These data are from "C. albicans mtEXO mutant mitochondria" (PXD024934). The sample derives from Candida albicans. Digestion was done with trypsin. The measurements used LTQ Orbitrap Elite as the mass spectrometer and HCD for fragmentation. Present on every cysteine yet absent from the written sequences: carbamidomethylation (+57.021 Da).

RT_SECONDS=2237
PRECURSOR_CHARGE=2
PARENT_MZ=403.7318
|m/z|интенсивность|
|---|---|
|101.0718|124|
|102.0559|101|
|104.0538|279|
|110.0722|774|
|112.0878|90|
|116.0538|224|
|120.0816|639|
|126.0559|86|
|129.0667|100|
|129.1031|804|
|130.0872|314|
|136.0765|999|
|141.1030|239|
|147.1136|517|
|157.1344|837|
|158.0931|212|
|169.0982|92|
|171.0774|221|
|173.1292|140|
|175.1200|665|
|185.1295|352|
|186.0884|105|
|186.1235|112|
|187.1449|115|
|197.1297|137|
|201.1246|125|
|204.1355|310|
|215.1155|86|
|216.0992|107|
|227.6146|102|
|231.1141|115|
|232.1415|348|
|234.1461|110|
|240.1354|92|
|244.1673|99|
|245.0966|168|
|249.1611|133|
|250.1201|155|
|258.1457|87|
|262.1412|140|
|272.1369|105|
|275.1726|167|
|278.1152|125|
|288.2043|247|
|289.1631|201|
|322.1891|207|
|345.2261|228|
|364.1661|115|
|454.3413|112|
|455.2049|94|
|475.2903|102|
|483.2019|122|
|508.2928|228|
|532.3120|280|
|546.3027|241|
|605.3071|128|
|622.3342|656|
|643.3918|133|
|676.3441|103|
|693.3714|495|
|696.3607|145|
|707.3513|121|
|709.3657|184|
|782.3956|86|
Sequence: LANYIGR, probability 99%
PTMs: none
Formula: C36H59N11O10
Calculated monoisotopic mass: 805.4446 Da
Bonds covered: 6 of 6
Organism: Candida albicans
Observed mass: 805.449 Da
Residues whose order the peaks leave open: none
Explained peaks: 112.09 -> imm. R-NH3; 136.08 -> imm. Y; 157.13 -> a2; 158.09 -> y1-NH3; 175.12 -> y1; 185.13 -> b2; 215.12 -> y2-NH3; 232.14 -> y2; 345.23 -> y3; 508.29 -> y4; 605.31 -> y5-NH3; 622.33 -> y5; 676.34 -> y6-NH3; 693.37 -> y6